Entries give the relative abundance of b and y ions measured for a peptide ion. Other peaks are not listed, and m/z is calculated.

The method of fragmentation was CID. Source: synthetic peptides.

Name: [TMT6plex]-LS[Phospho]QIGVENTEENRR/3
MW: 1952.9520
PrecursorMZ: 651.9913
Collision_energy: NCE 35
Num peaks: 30
223.135 30 y3^2+
287.656 24 y4^2+
331.220 3 y2
343.254 23 b1
352.178 4 y5^2+
402.702 10 y6^2+
445.263 6 y3
459.723 60 y7^2+
510.253 14 b2
524.244 10 y8^2+
573.779 11 y9^2+
574.306 16 y4
602.289 93 y10^2+
638.311 15 b3
658.831 9 y11^2+
703.348 5 y5
722.861 100 y12^2+
751.395 27 b4
804.396 11 y6
806.360 9 y13^2+
808.417 16 b5
890.427 27 b13^2+
907.485 14 b6
918.439 3 y7
1036.528 15 b7
1047.481 3 y8
1146.550 5 y9
1150.571 2 b8
1380.661 2 b10
1509.703 4 b11

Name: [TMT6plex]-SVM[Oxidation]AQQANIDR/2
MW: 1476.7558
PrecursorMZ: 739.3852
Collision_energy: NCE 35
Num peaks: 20
290.146 5 y2
317.202 26 b1
358.688 2 y6^2+
403.230 5 y3
416.271 29 b2
517.273 11 y4
563.306 25 b3
588.310 17 y5
634.343 13 b4
716.369 15 y6
762.402 20 b5
844.427 15 y7
890.460 20 b6
915.464 30 y8
961.497 18 b7
1062.500 21 y9
1075.540 12 b8
1161.568 16 y10
1188.624 11 b9
1303.651 100 b10

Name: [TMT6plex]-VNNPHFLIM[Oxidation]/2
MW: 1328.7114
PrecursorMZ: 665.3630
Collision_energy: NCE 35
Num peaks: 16
279.137 4 y2
387.204 3 y6^2+
392.221 2 y3
396.222 18 b5^2+
443.282 1 b2
469.756 49 b6^2+
526.298 100 b7^2+
539.290 3 y4
557.324 8 b3
582.840 92 b8^2+
654.377 1 b4
773.401 3 y6
791.436 12 b5
938.505 10 b6
1051.589 7 b7
1164.673 2 b8

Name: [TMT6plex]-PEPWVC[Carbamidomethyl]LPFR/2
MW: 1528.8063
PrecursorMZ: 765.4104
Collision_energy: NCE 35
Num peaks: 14
419.240 7 y3
456.266 51 b2
532.324 5 y4
553.318 2 b3
692.355 9 y5
739.398 11 b4
791.423 6 y6
838.466 12 b5
977.503 3 y7
998.497 17 b6
1074.555 100 y8
1111.581 26 b7
1203.598 5 y9
1355.702 9 b9

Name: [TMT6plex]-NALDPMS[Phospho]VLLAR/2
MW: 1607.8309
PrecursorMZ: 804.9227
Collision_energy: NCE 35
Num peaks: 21
246.156 1 y2
344.213 3 b1
359.240 2 y3
415.250 4 b2
472.324 5 y4
528.334 9 b3
571.393 9 y5
633.320 2 y11^2+
643.361 100 b4
738.391 4 y6
740.414 6 b5
869.431 21 y7
871.455 3 b6
966.484 46 y8
1038.453 2 b7
1081.511 4 y9
1194.595 2 y10
1250.605 2 b9
1265.632 3 y11
1363.689 3 b10
1434.727 2 b11

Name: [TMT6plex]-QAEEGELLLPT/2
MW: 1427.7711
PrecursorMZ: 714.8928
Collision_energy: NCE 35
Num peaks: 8
217.118 21 y2
330.202 7 y3
556.370 1 y5
687.351 3 b4
873.415 4 b6
986.499 7 b7
1099.583 18 b8
1212.667 100 b9

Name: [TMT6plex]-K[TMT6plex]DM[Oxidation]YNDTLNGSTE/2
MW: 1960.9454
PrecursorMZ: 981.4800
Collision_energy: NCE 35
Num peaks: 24
393.162 2 y4
507.205 7 y5
587.428 16 b1
620.289 8 y6
621.315 79 b6^2+
671.839 24 b7^2+
702.455 100 b2
721.336 20 y7
728.381 24 b8^2+
785.403 88 b9^2+
813.914 31 b10^2+
836.363 3 y8
849.490 11 b3
857.430 79 b11^2+
907.953 37 b12^2+
1012.554 9 b4
1113.469 3 y10
1126.597 9 b5
1241.624 53 b6
1260.505 14 y11
1342.671 8 b7
1375.532 1 y12
1455.755 18 b8
1569.798 2 b9

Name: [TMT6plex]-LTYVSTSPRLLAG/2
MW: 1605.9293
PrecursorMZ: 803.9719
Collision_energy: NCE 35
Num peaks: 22
343.254 26 b1
444.302 23 b2
529.346 2 y5
607.365 42 b3
617.853 38 b9^2+
626.398 27 y6
674.395 11 b10^2+
706.434 50 b4
713.430 21 y7
730.937 38 b11^2+
766.456 33 b12^2+
793.466 12 b5
814.478 15 y8
894.513 14 b6
901.510 81 y9
981.545 40 b7
1000.579 56 y10
1078.598 1 b8
1163.642 52 y11
1234.699 2 b9
1264.690 100 y12
1347.783 1 b10

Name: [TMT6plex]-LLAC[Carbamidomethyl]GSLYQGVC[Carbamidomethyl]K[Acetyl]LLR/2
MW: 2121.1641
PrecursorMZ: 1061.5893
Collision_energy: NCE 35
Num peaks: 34
343.254 67 b1
401.287 12 y3
456.338 100 b2
527.375 83 b3
571.393 16 y4
589.821 5 y9^2+
687.406 44 b4
689.879 9 y11^2+
718.390 2 y12^2+
731.423 57 y5
744.428 24 b5
798.405 2 y13^2+
830.492 12 y6
831.460 66 b6
833.924 28 y14^2+
887.513 88 y7
890.466 15 y15^2+
917.991 16 b14^2+
944.544 74 b7
974.534 2 b15^2+
1015.572 72 y8
1107.607 69 b8
1178.635 70 y9
1235.666 39 b9
1291.719 40 y10
1292.687 70 b10
1378.751 18 y11
1391.755 37 b11
1435.773 41 y12
1551.786 6 b12
1595.803 30 y13
1666.840 21 y14
1779.924 12 y15
1948.060 8 b15

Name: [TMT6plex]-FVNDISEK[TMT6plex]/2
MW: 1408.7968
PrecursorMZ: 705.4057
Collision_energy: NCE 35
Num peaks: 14
376.276 75 y1
377.239 97 b1
467.756 2 y6^2+
476.307 62 b2
505.318 32 y2
517.290 11 y7^2+
590.350 68 b3
592.350 100 y3
818.461 48 b5
820.461 29 y5
905.493 25 b6
934.504 89 y6
1033.573 72 y7
1034.536 72 b7

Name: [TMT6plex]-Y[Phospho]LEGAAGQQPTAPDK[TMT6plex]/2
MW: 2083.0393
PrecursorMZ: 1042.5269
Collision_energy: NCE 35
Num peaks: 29
376.276 51 y1
473.200 8 b1
491.303 4 y2
586.284 7 b2
588.355 77 y3
659.393 22 y4
715.327 26 b3
760.440 5 y5
772.348 8 b4
806.431 2 y14^2+
843.385 24 b5
857.493 100 y6
914.422 32 b6
971.444 12 b7
985.552 15 y7
1099.502 32 b8
1113.610 3 y8
1170.632 24 y9
1227.561 93 b9
1241.669 18 y10
1312.706 4 y11
1324.614 2 b10
1369.727 20 y12
1425.661 3 b11
1496.698 15 b12
1498.770 5 y13
1593.751 2 b13
1611.854 9 y14
1708.778 27 b14

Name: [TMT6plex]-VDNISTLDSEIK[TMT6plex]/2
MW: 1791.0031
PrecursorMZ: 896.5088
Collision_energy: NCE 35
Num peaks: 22
329.239 8 b1
376.276 28 y1
444.266 43 b2
489.360 26 y2
558.308 27 b3
618.402 5 y3
671.393 25 b4
705.434 100 y4
758.425 12 b5
820.461 22 y5
859.472 10 b6
933.545 13 y6
972.556 10 b7
1034.593 13 y7
1087.583 81 b8
1121.625 39 y8
1174.615 4 b9
1234.709 8 y9
1303.658 19 b10
1348.752 33 y10
1416.742 14 b11
1463.779 13 y11

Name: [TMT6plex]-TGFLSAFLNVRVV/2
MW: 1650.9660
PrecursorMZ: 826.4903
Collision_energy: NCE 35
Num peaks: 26
331.218 10 b1
373.256 8 y3
388.239 12 b2
459.282 1 y8^2+
472.324 7 y4
535.308 46 b3
559.340 1 y10^2+
586.367 14 y5
632.874 4 y11^2+
648.392 38 b4
661.385 4 y12^2+
699.451 20 y6
718.417 100 b11^2+
735.424 30 b5
767.951 52 b12^2+
806.461 48 b6
846.520 22 y7
917.557 26 y8
953.529 61 b7
1004.589 58 y9
1066.613 31 b8
1117.673 37 y10
1180.656 27 b9
1264.741 13 y11
1279.725 14 b10
1321.763 44 y12